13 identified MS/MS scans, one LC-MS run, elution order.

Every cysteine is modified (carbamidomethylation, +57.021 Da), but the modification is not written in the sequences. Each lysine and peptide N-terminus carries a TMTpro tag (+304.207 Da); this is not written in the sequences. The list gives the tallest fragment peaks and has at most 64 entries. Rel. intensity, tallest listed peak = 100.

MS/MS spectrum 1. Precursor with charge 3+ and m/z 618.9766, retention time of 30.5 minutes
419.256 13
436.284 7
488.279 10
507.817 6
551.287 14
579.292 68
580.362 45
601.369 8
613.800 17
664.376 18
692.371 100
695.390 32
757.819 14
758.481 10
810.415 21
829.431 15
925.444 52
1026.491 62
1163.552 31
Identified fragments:
ion	m/z
b1	419.256
b2	579.292
y2	580.362
a3	664.376
b3	692.371
y3	695.390
y4	810.415
b4	829.431
y5	925.444
y6	1026.491
y7	1163.552
Matches:
1) NCIHTDDDEK	very strong, 99%
Matched intensity: 84%
Bond coverage: 8 of 9

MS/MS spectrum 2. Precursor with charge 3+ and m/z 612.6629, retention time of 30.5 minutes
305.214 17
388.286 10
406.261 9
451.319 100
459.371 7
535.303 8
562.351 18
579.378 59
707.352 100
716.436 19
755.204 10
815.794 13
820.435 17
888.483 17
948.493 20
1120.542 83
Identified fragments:
ion	m/z
cleaved tag	305.214
b1	406.261
y1	451.319
b2	535.303
y2-NH3	562.351
y2	579.378
b4	707.352
y3	716.436
b5	820.435
y5	888.483
b6	948.493
b8	1120.542
Matches:
1) TEGDLQGDHQK	very strong, 99%
Matched intensity: 92%
Bond coverage: 8 of 10

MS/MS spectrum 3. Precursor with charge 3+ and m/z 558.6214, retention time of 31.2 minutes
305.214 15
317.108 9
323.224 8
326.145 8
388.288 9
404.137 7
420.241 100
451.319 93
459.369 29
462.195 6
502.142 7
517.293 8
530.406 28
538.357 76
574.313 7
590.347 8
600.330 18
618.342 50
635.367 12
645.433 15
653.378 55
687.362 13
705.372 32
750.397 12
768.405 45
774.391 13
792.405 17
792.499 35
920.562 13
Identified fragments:
ion	m/z
cleaved tag	305.214
SND internal	317.108
b1	420.241
y1	451.319
b2	517.293
a3	590.347
b3-H2O	600.330
b3	618.342
y3-H2O	635.367
y3	653.378
b4-H2O	687.362
b4	705.372
y4-H2O	750.397
y4	768.405
b5-H2O	774.391
b5	792.405
Matches:
1) DPTSSNDDSK	very strong, 99%
Matched intensity: 67%
Bond coverage: 8 of 9

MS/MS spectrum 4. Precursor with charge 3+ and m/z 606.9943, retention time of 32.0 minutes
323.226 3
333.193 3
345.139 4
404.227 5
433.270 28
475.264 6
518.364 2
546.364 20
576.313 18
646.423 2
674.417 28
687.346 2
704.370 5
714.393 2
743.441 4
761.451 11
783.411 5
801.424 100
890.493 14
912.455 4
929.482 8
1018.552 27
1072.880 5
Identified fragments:
ion	m/z
y3	333.193
QSE internal	345.139
y4	404.227
b1	433.270
y5	475.264
a2	518.364
b2	546.364
y6	576.313
a3	646.423
b3	674.417
y7-NH3	687.346
y7	704.370
b4-H2O	743.441
b4	761.451
y8-H2O	783.411
y8	801.424
b5	890.493
y9-NH3	912.455
y9	929.482
b6	1018.552
Matches:
1) QLQSEQPQTAAARS	very strong, 99%
Matched intensity: 97%
Bond coverage: 11 of 13

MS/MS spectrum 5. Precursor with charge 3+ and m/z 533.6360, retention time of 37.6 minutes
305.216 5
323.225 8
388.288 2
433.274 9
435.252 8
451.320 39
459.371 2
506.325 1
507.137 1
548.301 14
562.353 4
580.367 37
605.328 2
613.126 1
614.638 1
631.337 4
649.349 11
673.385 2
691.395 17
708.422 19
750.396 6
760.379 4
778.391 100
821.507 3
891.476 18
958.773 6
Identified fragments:
ion	m/z
cleaved tag	305.216
b1	433.274
y1	451.320
b2	548.301
y2-H2O	562.353
y2	580.367
b3-H2O	631.337
b3	649.349
y3-NH3	691.395
y3	708.422
a4	750.396
b4-H2O	760.379
b4	778.391
y4	821.507
b5	891.476
Matches:
1) QDTELQEK	very strong, 99%
Matched intensity: 89%
Bond coverage: 7 of 7

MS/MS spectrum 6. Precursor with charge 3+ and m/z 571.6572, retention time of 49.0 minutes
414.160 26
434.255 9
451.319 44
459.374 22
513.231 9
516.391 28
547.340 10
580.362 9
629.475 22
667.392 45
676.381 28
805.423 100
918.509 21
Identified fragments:
ion	m/z
b1	434.255
y1	451.319
b2	547.340
y2	580.362
y3	667.392
b3	676.381
b4	805.423
b5	918.509
Matches:
1) ELEEIQSEK	very strong, 99%
Matched intensity: 71%
Bond coverage: 8 of 8

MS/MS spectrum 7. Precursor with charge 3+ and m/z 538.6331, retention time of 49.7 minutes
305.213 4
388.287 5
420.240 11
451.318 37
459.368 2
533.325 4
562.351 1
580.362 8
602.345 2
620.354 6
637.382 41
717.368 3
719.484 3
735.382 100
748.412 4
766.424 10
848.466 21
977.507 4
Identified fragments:
ion	m/z
cleaved tag	305.213
b1	420.240
y1	451.318
b2	533.325
y2-H2O	562.351
y2	580.362
b3-H2O	602.345
b3	620.354
y3	637.382
b4-H2O	717.368
b4	735.382
y4-H2O	748.412
y4	766.424
b5	848.466
b6	977.507
Matches:
1) DISDIEGEK	very strong, 99%
Matched intensity: 96%
Bond coverage: 8 of 8

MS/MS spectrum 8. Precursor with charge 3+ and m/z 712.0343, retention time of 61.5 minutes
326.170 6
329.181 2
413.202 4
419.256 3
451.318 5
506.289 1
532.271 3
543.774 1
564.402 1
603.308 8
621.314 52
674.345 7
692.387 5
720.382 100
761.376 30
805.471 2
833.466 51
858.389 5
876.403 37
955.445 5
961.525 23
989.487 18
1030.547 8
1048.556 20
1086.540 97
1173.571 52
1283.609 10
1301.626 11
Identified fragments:
ion	m/z
PLD internal	326.170
LQS internal	329.181
SPLD internal	413.202
b1	419.256
b2	506.289
y4	532.271
y10++	543.774
y5	603.308
b3	621.314
y6	674.345
a4	692.387
b4	720.382
y7	761.376
a5	805.471
b5	833.466
y8-H2O	858.389
y8	876.403
b6	961.525
y9	989.487
b7-H2O	1030.547
b7	1048.556
y10	1086.540
y11	1173.571
y12-H2O	1283.609
y12	1301.626
Matches:
1) NSDVLQSPLDSAARDEL	very strong, 99%
Matched intensity: 98%
Bond coverage: 13 of 16

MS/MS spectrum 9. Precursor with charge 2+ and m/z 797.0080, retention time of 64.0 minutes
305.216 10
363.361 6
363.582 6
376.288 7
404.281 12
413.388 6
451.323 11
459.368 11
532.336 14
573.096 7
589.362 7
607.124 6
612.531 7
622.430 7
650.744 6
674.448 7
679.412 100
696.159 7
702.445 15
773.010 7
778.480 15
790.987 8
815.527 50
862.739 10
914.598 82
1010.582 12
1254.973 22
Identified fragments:
ion	m/z
cleaved tag	305.216
a1	376.288
b1	404.281
y1	451.323
b2	532.336
b3	589.362
a4	674.448
y3	679.412
b4	702.445
y4	778.480
b5	815.527
b6	914.598
Matches:
1) VQGLLVPMK	very strong, 99%
Matched intensity: 72%
Bond coverage: 7 of 8

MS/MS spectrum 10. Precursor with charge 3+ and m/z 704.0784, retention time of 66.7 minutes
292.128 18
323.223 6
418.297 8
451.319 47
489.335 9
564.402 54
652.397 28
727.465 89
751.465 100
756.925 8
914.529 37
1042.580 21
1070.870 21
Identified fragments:
ion	m/z
YQ internal	292.128
b1	418.297
y1	451.319
b2	489.335
y2	564.402
b3	652.397
y3	727.465
b4	751.465
b5	914.529
b6	1042.580
Matches:
1) LAYVYQNNIYLK	very strong, 99%
Matched intensity: 92%
Bond coverage: 9 of 11

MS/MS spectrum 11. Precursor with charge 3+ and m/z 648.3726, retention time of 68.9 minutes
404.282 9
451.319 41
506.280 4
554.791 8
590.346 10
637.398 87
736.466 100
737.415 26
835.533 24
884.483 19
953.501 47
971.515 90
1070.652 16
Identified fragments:
ion	m/z
b1	404.282
y1	451.319
b7++	554.791
b3	590.346
y2	637.398
y3	736.466
b4	737.415
y4	835.533
b5	884.483
b6-H2O	953.501
b6	971.515
Matches:
1) VGEFFSHVVWK	very strong, 99%
Matched intensity: 96%
Bond coverage: 9 of 10

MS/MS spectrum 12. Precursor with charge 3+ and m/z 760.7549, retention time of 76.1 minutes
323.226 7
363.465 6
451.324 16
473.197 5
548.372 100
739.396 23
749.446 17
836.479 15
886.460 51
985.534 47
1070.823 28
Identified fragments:
ion	m/z
y1	451.324
y2	548.372
b4	739.396
y4	749.446
y5	836.479
b5	886.460
b6	985.534
Matches:
1) EYAAFVLGAAFSSNPK	strong, 90%
Matched intensity: 85%
Bond coverage: 7 of 15

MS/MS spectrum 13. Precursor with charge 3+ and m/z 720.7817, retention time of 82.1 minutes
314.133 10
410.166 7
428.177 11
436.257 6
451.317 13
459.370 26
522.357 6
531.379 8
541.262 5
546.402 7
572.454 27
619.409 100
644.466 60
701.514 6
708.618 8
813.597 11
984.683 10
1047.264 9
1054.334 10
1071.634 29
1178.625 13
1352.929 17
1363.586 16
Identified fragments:
ion	m/z
PDT internal	314.133
PDTN internal	428.177
y1	451.317
y2	522.357
b2	531.379
PDTNL internal	541.262
y3	619.409
b3	644.466
b7	1071.634
Matches:
1) ILLPDTNLMLLPAK	strong, 90%
Matched intensity: 58%
Bond coverage: 6 of 13

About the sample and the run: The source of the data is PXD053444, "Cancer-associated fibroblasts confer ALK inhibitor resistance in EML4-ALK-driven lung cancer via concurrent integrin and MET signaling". Species: Homo sapiens. Conditions of this sample: run type: fraction series; extract: whole proteome (no phospho-enrichment); tmt channels: vehicle (DMSO) or ALK inhibitor (AL1), monoculture or coculture with fibroblasts, 4 replicates each; fraction: 06. enzyme=trypsin. Run on Q Exactive.